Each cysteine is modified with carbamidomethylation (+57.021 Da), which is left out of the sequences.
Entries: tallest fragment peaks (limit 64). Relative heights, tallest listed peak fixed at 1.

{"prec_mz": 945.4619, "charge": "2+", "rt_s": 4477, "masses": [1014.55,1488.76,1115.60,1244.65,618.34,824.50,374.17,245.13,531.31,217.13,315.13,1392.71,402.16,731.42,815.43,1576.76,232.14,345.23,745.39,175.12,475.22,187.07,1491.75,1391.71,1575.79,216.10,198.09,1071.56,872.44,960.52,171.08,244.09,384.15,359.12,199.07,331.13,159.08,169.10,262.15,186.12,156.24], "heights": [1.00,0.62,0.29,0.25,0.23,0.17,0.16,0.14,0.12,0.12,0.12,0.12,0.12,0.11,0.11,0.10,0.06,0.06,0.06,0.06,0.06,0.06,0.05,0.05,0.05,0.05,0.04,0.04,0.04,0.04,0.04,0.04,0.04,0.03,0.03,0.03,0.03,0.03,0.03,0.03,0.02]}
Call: ADQSPFETPWLSWIGR
Conf.: 99%
Other candidates: none found
Error: -0.8 ppm
Explained intensity: 81%
Backbone bonds with an ion: 13 of 15
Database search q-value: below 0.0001
Observed mass: 1888.909 Da
Peak identities: {"1014.55": "y8", "1488.76": "y12", "1115.60": "y9", "1244.65": "y10", "618.34": "y5", "374.17": "internal PFE", "245.13": "internal PF", "531.31": "y4", "217.13": "internal PF-CO", "315.13": "b3", "402.16": "b4", "731.42": "y6", "232.14": "y2", "345.23": "y3", "175.12": "y1", "475.22": "internal PFET", "187.07": "b2", "1391.71": "y11", "1575.79": "y13", "216.10": "internal QS", "198.09": "internal QS-H2O", "244.09": "internal DQ", "384.15": "b4-H2O", "331.13": "internal DQS", "159.08": "a2"}

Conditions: The proteins had been digested by trypsin. Tandem mass spectra were obtained on Q Exactive HF by means of HCD fragmentation.